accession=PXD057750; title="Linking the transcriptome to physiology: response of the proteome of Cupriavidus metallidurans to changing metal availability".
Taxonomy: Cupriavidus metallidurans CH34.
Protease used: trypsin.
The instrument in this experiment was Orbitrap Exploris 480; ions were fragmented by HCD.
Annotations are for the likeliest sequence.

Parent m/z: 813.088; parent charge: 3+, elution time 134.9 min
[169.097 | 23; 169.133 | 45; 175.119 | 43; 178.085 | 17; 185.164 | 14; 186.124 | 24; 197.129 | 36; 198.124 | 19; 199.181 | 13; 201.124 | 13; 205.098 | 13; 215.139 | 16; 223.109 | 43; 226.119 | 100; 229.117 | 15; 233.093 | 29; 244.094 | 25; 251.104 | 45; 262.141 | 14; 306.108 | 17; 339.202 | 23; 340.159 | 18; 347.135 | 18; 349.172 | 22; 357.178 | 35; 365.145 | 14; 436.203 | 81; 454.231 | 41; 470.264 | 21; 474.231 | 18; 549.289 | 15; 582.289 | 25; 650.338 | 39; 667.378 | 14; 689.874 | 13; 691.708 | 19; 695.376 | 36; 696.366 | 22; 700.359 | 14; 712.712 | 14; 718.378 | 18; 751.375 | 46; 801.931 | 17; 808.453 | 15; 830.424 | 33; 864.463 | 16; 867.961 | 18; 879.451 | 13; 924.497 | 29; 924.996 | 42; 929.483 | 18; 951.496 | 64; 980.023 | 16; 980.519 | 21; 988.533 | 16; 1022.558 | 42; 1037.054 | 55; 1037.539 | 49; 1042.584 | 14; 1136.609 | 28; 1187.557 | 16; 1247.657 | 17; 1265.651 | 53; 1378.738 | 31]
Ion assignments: y2 +DK 262.141; y3 +S 349.172; y4 +S 436.203; y5 +I 549.289; y6 +T 650.338; y7 +T 751.375; y8 +L 864.463; y9 +S 951.496; y10 +K[Carbamidomethyl] 1136.609; y11 +E 1265.651; y12 +I 1378.738; y12^2 689.874; y15^2 +DQL 867.961; y16^2 +L 924.497; y17^2 +Q 988.533; y18^2 +P 1037.054; y18^3 691.708; b2 +YS 251.104; b3 +N 365.145; y11-H2O 1247.657; y14-NH3^2 801.931; y17-NH3^2 980.023; b2-H2O 233.093; b3-H2O 347.135; a2 223.109; int. LT-H2O 197.129; int. PQ-CO 198.124; int. SL 201.124; int. LT 215.139; int. PQ 226.119; int. LD 229.117; int. DQ 244.094; int. PQL 339.202; int. NPQ 340.159; int. QLD 357.178; int. PQLD 454.231; int. LDQL 470.264; int. PQLDQ 582.289; int. PQLDQL 695.376; y16^2 M+1 924.996; y17-NH3^2 M+1 980.519
First choice: YSNPQLDQLIEK[Carbamidomethyl]SLTTISSDK
ID confidence: very likely
Mods: carbamidomethylation on K12 | Chemical formula: C105H173N27O39 | Theoretical neutral mass: 2436.2384 Da | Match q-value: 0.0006 | Protein: Extracellular solute-binding, family 5 ABC-type transporter protein (Rmet_2496, Q1LKF3) | Location: 465-485 | Taxon: Cupriavidus metallidurans | Precursor neutral mass: 2436.242 Da